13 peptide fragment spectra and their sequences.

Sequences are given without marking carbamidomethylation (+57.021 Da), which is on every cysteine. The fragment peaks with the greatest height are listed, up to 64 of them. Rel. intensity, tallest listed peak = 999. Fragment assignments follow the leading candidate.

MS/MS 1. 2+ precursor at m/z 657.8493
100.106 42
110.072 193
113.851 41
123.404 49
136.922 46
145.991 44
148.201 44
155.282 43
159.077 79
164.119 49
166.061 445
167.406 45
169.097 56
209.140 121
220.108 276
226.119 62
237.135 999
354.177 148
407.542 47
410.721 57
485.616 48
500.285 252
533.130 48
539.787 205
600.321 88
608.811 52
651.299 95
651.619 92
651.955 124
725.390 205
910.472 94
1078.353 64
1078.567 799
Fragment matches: y4 = 500.285, y6 +PQ = 725.390, y8 +AN = 910.472, y10 +PA = 1078.567, y10++ = 539.787, b2 +VH = 237.135, a2 = 209.140, internal PA = 169.097, internal PQ = 226.119, internal QPQ = 354.177, Imm-H = 110.072
Likeliest peptide: VHPAANPQPQQK, probability 0.90
Theoretical neutral mass: 1313.6840 Da; Error: +0.0 ppm; Bond coverage: 4 of 11

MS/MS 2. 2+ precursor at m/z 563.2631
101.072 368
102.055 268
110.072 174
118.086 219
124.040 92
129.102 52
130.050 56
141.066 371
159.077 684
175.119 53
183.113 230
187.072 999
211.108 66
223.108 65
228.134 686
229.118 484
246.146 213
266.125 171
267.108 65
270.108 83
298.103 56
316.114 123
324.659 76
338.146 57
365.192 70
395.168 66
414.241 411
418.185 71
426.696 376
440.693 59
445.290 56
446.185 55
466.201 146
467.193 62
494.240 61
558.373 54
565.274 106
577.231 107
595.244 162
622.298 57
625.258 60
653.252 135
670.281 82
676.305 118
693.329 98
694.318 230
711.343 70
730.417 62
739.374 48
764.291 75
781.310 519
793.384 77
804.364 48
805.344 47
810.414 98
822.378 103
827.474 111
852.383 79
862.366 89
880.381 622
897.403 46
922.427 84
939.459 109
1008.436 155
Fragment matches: y1 +V = 118.086, y2 +Q = 246.146, y6 = 739.374, y7 +A = 810.414, y8 +E = 939.459, b2 +GE = 187.072, b3 +E = 316.114, b6 +AEH = 653.252, b7 +Q = 781.310, b8 +V = 880.381, b8++ = 440.693, b9 +Q = 1008.436, y2-H2O = 228.134, y2-NH3 = 229.118, y7-NH3 = 793.384, y8-NH3 = 922.427, b3-H2O = 298.103, b7-NH3 = 764.291, b8-H2O = 862.366, a2 = 159.077, a6 = 625.258, a8 = 852.383, internal HQ = 266.125, internal EH = 267.108, internal AEH = 338.146, internal HQV = 365.192, internal EHQ = 395.168, internal AEHQ = 466.201, internal EHQV = 494.240, Imm-Q = 101.072, Imm-E = 102.055, Imm-H = 110.072
Likeliest peptide: GEEAEHQVQV, probability 0.99
Theoretical neutral mass: 1124.5098 Da; Error: +1.6 ppm; Bond coverage: 7 of 9

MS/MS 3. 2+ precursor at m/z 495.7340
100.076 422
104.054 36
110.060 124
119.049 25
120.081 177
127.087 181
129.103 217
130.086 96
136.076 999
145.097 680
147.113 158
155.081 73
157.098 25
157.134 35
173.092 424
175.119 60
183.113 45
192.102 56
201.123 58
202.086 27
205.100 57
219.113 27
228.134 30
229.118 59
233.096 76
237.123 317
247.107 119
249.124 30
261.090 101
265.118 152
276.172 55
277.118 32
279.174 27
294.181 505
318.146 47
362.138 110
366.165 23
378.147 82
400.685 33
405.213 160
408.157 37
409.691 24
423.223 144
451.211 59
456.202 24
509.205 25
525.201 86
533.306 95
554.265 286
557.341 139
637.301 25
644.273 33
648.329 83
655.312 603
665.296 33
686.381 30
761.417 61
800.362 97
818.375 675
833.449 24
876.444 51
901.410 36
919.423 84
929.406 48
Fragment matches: y1 +K = 147.113, y2 +F = 294.181, y3 +E = 423.223, y4 +M = 554.265, y5 +T = 655.312, y6 +Y = 818.375, y6++ = 409.691, y7 +T = 919.423, b2 +AT = 173.092, y1-H2O = 129.103, y1-NH3 = 130.086, y2-H2O = 276.172, y3-H2O = 405.213, y5-H2O = 637.301, y6-H2O = 800.362, y6-H2O++ = 400.685, y7-H2O = 901.410, y7-H2O++ = 451.211, b2-H2O = 155.081, b3-H2O = 318.146, a2 = 145.097, internal TM-CO = 205.100, internal TM = 233.096, internal TY-CO = 237.123, internal TY-H2O = 247.107, internal EF-CO = 249.124, internal ME = 261.090, internal TY = 265.118, internal EF = 277.118, internal TME = 362.138, internal TYT = 366.165, internal MEF = 408.157, internal TMEF = 509.205, internal YTME = 525.201, Imm-M = 104.054, Imm-F = 120.081, Imm-Y = 136.076
Likeliest peptide: ATYTMEFK, probability 0.99
Theoretical neutral mass: 989.4528 Da; Error: +0.6 ppm; Bond coverage: 7 of 7

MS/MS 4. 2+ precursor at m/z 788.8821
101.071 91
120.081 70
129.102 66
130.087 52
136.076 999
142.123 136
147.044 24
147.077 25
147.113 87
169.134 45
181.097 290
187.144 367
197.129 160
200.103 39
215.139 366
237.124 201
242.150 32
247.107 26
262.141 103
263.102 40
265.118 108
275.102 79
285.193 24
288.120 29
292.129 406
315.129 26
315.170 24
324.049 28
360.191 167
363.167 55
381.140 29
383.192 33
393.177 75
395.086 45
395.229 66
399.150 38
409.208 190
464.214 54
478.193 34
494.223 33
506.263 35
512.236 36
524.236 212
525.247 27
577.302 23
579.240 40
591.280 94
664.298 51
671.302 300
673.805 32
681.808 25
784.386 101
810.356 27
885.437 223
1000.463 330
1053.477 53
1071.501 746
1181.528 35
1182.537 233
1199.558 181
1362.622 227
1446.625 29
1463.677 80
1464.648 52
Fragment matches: y1 +K = 147.113, y2 +D = 262.141, y3 +F = 409.208, y4 +D = 524.236, y5 +F = 671.302, y6 +L = 784.386, y7 +T = 885.437, y8 +D = 1000.463, y9 +A = 1071.501, y10 +Q = 1199.558, y11 +Y = 1362.622, y12 +T = 1463.677, b2 +IT = 215.139, b4 +YQ = 506.263, b5 +A = 577.302, y1-H2O = 129.102, y1-NH3 = 130.087, y10-NH3 = 1182.537, y10-H2O++ = 591.280, b2-H2O = 197.129, b3-H2O = 360.191, a2 = 187.144, internal QA = 200.103, internal TY-CO = 237.124, internal TY-H2O = 247.107, internal FD = 263.102, internal TY = 265.118, internal ADT = 288.120, internal YQ = 292.129, internal QAD = 315.129, internal YQA = 363.167, internal TYQ = 393.177, internal TYQA = 464.214, internal YQAD = 478.193, Imm-Q = 101.071, Imm-F = 120.081, Imm-Y = 136.076
Likeliest peptide: ITYQADTLFDFDK, probability 0.99
Theoretical neutral mass: 1575.7457 Da; Error: +2.5 ppm; Bond coverage: 12 of 12

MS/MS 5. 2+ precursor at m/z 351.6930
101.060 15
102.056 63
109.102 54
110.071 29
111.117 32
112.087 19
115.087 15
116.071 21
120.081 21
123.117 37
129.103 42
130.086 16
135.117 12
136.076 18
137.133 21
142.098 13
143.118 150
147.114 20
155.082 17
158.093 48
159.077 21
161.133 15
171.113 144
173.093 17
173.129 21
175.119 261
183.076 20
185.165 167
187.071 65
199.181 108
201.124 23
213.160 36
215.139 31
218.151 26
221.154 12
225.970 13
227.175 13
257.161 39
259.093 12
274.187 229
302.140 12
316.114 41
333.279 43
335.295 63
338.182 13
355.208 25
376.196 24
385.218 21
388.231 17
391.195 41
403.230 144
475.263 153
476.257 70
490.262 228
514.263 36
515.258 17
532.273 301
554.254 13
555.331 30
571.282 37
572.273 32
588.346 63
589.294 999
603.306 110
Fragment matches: y1 +K = 147.114, y2 +A = 218.151, y4 +AN = 403.230, y5 +E = 532.273, y6 +A = 603.306, b2 +VA = 171.113, y1-H2O = 129.103, y1-NH3 = 130.086, y2-NH3 = 201.124, y4-H2O = 385.218, y5-H2O = 514.263, a2 = 143.118, Imm-E = 102.056
Likeliest peptide: VAEANAK, probability 0.95
Theoretical neutral mass: 701.3708 Da; Error: +0.9 ppm; Bond coverage: 5 of 6

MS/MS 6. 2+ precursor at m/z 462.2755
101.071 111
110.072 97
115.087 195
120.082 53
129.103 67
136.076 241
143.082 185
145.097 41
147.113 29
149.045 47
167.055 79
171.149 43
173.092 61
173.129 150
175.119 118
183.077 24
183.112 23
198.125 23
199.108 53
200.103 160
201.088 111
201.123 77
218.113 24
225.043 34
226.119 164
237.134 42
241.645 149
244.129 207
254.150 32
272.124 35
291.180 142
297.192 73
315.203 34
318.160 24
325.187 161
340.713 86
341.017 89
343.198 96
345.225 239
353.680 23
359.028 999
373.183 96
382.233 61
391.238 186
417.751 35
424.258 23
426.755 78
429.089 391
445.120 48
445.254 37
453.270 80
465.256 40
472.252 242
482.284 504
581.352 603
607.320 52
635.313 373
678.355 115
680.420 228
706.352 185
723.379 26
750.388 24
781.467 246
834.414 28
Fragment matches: y1 +R = 175.119, y3 +GL = 345.225, y4 +H = 482.284, y4++ = 241.645, y5 +V = 581.352, y5++ = 291.180, y6 +V = 680.420, y6++ = 340.713, y7 +T = 781.467, y7++ = 391.238, y8++ +A = 426.755, b2 +AA = 143.082, b3 +T = 244.129, b4 +V = 343.198, y4-NH3 = 465.256, y7-H2O++ = 382.233, y8-H2O++ = 417.751, b3-H2O = 226.119, b4-H2O = 325.187, b5-H2O = 424.258, a2 = 115.087, a4 = 315.203, p-H2O++ = 453.270, internal AT-CO = 145.097, internal AT = 173.092, internal TV-CO = 173.129, internal TV-H2O = 183.112, internal TV = 201.123, internal VH = 237.134, Imm-H = 110.072
Likeliest peptide: AATVVHGLR, probability 0.99
Theoretical neutral mass: 922.5348 Da; Error: +1.7 ppm; Bond coverage: 7 of 8

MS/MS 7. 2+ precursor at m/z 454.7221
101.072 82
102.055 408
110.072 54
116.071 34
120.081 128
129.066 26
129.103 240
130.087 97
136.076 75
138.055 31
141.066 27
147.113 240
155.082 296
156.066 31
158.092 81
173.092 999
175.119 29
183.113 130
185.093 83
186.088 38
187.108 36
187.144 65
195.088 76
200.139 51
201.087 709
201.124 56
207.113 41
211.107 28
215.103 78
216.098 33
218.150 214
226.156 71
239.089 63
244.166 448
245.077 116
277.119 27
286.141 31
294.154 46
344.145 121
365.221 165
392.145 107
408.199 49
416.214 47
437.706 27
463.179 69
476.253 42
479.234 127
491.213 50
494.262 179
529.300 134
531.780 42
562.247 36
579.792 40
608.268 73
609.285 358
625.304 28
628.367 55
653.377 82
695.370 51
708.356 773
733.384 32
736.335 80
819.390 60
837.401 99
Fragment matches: y1 +K = 147.113, y2 +A = 218.150, y3 +F = 365.221, y4 +E = 494.262, y5 +D = 609.285, y6 +V = 708.356, y7 +E = 837.401, b2 +AE = 201.087, y1-H2O = 129.103, y1-NH3 = 130.087, y2-H2O = 200.139, y2-NH3 = 201.124, y4-H2O = 476.253, y7-H2O = 819.390, a2 = 173.092, internal VD-CO = 187.108, internal VD = 215.103, internal DE = 245.077, internal EF = 277.119, internal EVD = 344.145, internal DEF = 392.145, internal DEFA = 463.179, internal VDEF = 491.213, Imm-E = 102.055, Imm-F = 120.081
Likeliest peptide: AEVDEFAK, probability 0.99
Theoretical neutral mass: 907.4287 Da; Error: +1.0 ppm; Bond coverage: 7 of 7

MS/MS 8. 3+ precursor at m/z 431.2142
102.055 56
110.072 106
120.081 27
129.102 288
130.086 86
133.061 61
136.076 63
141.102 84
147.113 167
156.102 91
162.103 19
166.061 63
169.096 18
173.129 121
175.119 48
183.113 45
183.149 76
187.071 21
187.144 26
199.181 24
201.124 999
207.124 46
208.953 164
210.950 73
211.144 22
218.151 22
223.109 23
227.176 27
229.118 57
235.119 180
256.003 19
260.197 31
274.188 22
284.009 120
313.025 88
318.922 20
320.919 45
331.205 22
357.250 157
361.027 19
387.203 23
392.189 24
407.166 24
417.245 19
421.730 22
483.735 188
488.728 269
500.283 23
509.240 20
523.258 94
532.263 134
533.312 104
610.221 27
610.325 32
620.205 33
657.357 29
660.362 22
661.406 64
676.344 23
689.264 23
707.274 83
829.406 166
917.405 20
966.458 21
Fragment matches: y1 +K = 147.113, y2 +I = 260.197, y3 +P = 357.250, y6 +NGE = 657.357, y8 +GD = 829.406, y9 +H = 966.458, y9++ = 483.735, y10++ +P = 532.263, b2 +DI = 229.118, y1-H2O = 129.102, y1-NH3 = 130.086, y10-H2O++ = 523.258, a2 = 201.124, internal IP-CO = 183.149, internal GE = 187.071, internal PH-CO = 207.124, internal IP = 211.144, internal PH = 235.119, internal PHGD = 407.166, Imm-E = 102.055, Imm-H = 110.072
Likeliest peptide: DIPHGDNGEPIK, probability 0.99
Theoretical neutral mass: 1290.6204 Da; Error: +0.3 ppm; Bond coverage: 7 of 11

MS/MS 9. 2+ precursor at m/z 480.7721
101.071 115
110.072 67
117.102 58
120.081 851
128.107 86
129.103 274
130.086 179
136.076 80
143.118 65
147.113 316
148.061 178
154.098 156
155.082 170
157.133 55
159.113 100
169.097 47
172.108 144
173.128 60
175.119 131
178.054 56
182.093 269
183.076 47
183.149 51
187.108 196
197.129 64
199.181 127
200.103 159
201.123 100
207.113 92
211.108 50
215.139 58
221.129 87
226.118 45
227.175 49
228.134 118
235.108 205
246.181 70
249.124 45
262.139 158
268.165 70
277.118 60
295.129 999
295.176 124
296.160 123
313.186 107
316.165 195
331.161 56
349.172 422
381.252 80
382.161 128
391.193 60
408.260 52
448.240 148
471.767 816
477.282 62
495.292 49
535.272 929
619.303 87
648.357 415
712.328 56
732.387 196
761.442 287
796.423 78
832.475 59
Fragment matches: y1 +K = 147.113, y2 +D = 262.139, y3 +S = 349.172, y4 +V = 448.240, y5 +S = 535.272, y6 +I = 648.357, y7 +L = 761.442, y8 +A = 832.475, b2 +QA = 200.103, b3 +L = 313.186, y1-H2O = 129.103, y1-NH3 = 130.086, y3-H2O = 331.161, y6-NH3++ = 316.165, b2-H2O = 182.093, b2-NH3 = 183.076, b3-H2O = 295.176, b3-NH3 = 296.160, b4-H2O = 408.260, b5-H2O = 495.292, b8-H2O = 796.423, a1 = 101.071, a2 = 172.108, p-H2O++ = 471.767, internal SV-CO = 159.113, internal SV-H2O = 169.097, internal IS-CO = 173.128, internal SV = 187.108, internal LI-CO = 199.181, internal IS = 201.123, internal LI = 227.175
Likeliest peptide: QALISVSDK, probability 0.99
Theoretical neutral mass: 959.5288 Da; Error: +0.9 ppm; Bond coverage: 8 of 8

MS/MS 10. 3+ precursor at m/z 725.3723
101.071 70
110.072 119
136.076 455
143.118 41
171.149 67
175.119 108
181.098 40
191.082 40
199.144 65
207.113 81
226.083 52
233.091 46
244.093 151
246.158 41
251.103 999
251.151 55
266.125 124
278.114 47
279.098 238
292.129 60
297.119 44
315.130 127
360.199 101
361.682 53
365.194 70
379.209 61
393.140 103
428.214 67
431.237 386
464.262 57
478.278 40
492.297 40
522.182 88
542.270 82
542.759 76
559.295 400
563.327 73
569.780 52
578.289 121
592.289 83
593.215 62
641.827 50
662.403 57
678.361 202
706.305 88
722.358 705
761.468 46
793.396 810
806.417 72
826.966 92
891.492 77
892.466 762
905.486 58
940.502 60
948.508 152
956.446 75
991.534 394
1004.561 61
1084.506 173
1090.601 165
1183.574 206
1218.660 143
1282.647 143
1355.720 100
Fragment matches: y1 +R = 175.119, y2 +A = 246.158, y3 +N = 360.199, y4 +A = 431.237, y5 +Q = 559.295, y6 +Y = 722.358, y6++ = 361.682, y7 +A = 793.396, y8 +V = 892.466, y9 +V = 991.534, y10 +V = 1090.601, y11 +Q = 1218.660, y12 +H = 1355.720, y12++ = 678.361, y15++ +ALI = 826.966, y16++ +E = 891.492, y17++ +N = 948.508, b2 +DY = 279.098, b3 +N = 393.140, b4 +E = 522.182, b5 +A = 593.215, b6 +L = 706.305, b8 +IH = 956.446, b9 +Q = 1084.506, b9++ = 542.759, b10 +V = 1183.574, b10++ = 592.289, b11 +V = 1282.647, b11++ = 641.827, y5-NH3 = 542.270, a2 = 251.103, internal VV-CO = 171.149, internal VV = 199.144, internal NE-H2O = 226.083, internal NE = 244.093, internal IH = 251.151, internal HQ = 266.125, internal YN = 278.114, internal YQ = 292.129, internal NEA-H2O = 297.119, internal NEA = 315.130, internal HQV = 365.194, internal IHQ = 379.209, internal NEAL = 428.214, internal HQVV = 464.262, internal IHQV = 478.278, internal LIHQ = 492.297, Imm-Q = 101.071, Imm-H = 110.072, Imm-Y = 136.076
Likeliest peptide: DYNEALIHQVVVAYQANAR, probability 0.99
Theoretical neutral mass: 2173.0916 Da; Error: +1.6 ppm; Bond coverage: 17 of 18

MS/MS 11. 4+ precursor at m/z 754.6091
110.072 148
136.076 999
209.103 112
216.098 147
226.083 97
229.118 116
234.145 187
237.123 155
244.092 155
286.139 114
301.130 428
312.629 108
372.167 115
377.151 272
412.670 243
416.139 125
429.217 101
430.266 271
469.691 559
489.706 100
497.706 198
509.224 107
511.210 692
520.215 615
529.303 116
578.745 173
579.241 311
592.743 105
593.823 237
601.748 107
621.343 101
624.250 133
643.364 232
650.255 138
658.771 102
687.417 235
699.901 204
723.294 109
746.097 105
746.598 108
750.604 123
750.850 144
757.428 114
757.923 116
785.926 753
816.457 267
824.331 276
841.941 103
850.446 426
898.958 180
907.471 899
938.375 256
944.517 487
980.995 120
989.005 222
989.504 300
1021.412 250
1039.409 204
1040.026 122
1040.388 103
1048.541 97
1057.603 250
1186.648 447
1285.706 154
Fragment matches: y2 +SK = 234.145, y4 +PV = 430.266, y6 +TR = 687.417, y7 +E = 816.457, y8 +Q = 944.517, y9 +I = 1057.603, y9++ = 529.303, y10 +E = 1186.648, y10++ = 593.823, y11 +V = 1285.706, y11++ = 643.364, y12++ +L = 699.901, y14++ +GD = 785.926, y15++ +E = 850.446, y16++ +N = 907.471, y17++ +Y = 989.005, b2 +YH = 301.130, b3 +A = 372.167, b4 +H = 509.224, b5 +D = 624.250, b5++ = 312.629, b6++ +E = 377.151, b7 +A = 824.331, b7++ = 412.670, b8 +N = 938.375, b8++ = 469.691, b9++ +T = 520.215, b10++ +Y = 601.748, b11++ +N = 658.771, b12++ +E = 723.294, y15-NH3++ = 841.941, y16-NH3++ = 898.958, b9-H2O = 1021.412, b9-H2O++ = 511.210, b10-H2O++ = 592.743, b11-NH3++ = 650.255, internal HA = 209.103, internal NT = 216.098, internal NE-H2O = 226.083, internal DL = 229.118, internal NE = 244.092, internal GDL = 286.139, internal NEGD = 416.139, Imm-H = 110.072, Imm-Y = 136.076, y17++ iso1 = 989.504
Likeliest peptide: YHAHDEANTYNEGDLVEIQETRPVSK, probability 0.99
Theoretical neutral mass: 3014.4006 Da; Error: +2.2 ppm; Bond coverage: 20 of 25

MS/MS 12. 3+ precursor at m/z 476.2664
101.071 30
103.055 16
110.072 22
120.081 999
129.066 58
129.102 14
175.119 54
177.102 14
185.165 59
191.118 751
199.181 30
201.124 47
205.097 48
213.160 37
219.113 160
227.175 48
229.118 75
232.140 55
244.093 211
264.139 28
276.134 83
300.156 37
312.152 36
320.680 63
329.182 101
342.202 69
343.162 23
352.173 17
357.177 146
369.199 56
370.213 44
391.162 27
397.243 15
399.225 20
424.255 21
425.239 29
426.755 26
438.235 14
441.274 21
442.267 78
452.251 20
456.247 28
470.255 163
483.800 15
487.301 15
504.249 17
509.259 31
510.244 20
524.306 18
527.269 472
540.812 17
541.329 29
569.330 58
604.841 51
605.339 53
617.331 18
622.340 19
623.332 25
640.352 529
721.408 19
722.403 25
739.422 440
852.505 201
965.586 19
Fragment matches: y1 +R = 175.119, y2 +G = 232.140, y3 +H = 369.199, y5 +GT = 527.269, y5++ = 264.139, y6 +L = 640.352, y6++ = 320.680, y7 +V = 739.422, y7++ = 370.213, y8 +L = 852.505, y8++ = 426.755, y9 +L = 965.586, y10++ +D = 540.812, y12++ +GA = 604.841, b2 +AF = 219.113, b3 +G = 276.134, y3-NH3 = 352.173, y5-H2O = 509.259, y5-NH3 = 510.244, y6-H2O = 622.340, y6-NH3 = 623.332, y7-H2O = 721.408, a2 = 191.118, internal GA-CO = 101.071, internal GA = 129.066, internal FG-CO = 177.102, internal LV-CO = 185.165, internal LL-CO = 199.181, internal DL-CO = 201.124, internal FG = 205.097, internal LV = 213.160, internal LL = 227.175, internal DL = 229.118, internal GAD = 244.093, internal ADL = 300.156, internal DLL = 342.202, internal GADL = 357.177, internal FGAD = 391.162, internal DLLV = 441.274, Imm-H = 110.072, Imm-F = 120.081, y12++ iso1 = 605.339
Likeliest peptide: AFGADLLVLGTHGR, probability 0.99
Theoretical neutral mass: 1425.7728 Da; Error: +3.2 ppm; Bond coverage: 11 of 13

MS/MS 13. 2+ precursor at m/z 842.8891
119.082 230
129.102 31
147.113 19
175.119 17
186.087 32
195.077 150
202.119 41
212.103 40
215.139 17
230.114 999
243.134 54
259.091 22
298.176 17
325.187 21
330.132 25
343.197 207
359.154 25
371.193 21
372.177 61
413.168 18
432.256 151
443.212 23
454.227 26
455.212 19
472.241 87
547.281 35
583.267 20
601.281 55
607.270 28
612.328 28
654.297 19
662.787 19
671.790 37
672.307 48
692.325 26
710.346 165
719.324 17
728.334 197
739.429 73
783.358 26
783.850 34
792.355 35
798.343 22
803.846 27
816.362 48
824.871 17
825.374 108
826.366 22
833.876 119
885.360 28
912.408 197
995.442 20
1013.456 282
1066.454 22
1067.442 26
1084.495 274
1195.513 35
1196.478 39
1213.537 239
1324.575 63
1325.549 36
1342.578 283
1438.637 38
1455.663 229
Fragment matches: y1 +K = 147.113, y3 +RE = 432.256, y4 +D = 547.281, y5 +Y = 710.346, y6 +D = 825.374, y7 +S = 912.408, y8 +T = 1013.456, y9 +A = 1084.495, y10 +E = 1213.537, y10++ = 607.270, y11 +E = 1342.578, y11++ = 671.790, y12 +I = 1455.663, y12++ = 728.334, y13++ +Q = 792.355, b2 +TQ = 230.114, b3 +I = 343.197, b4 +E = 472.241, b5 +E = 601.281, y1-H2O = 129.102, y8-H2O = 995.442, y10-H2O = 1195.513, y11-H2O = 1324.575, y11-NH3 = 1325.549, y11-H2O++ = 662.787, y12-NH3 = 1438.637, y12-H2O++ = 719.324, y13-H2O++ = 783.358, y13-NH3++ = 783.850, b2-H2O = 212.103, b3-H2O = 325.187, b4-H2O = 454.227, b4-NH3 = 455.212, b5-H2O = 583.267, a2 = 202.119, p-H2O++ = 833.876, internal IE-CO = 215.139, internal IE = 243.134, internal EE = 259.091, internal EEA = 330.132, internal QIE = 371.193, internal IEE = 372.177, internal IEEA = 443.212
Likeliest peptide: TQIEEATSDYDREK, probability 0.99
Theoretical neutral mass: 1683.7588 Da; Error: +2.9 ppm; Bond coverage: 12 of 13

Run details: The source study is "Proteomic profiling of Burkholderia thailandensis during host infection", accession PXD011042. The study's record names Homo sapiens and Burkholderia thailandensis. The proteins were cleaved with trypsin. Instrument: Q Exactive.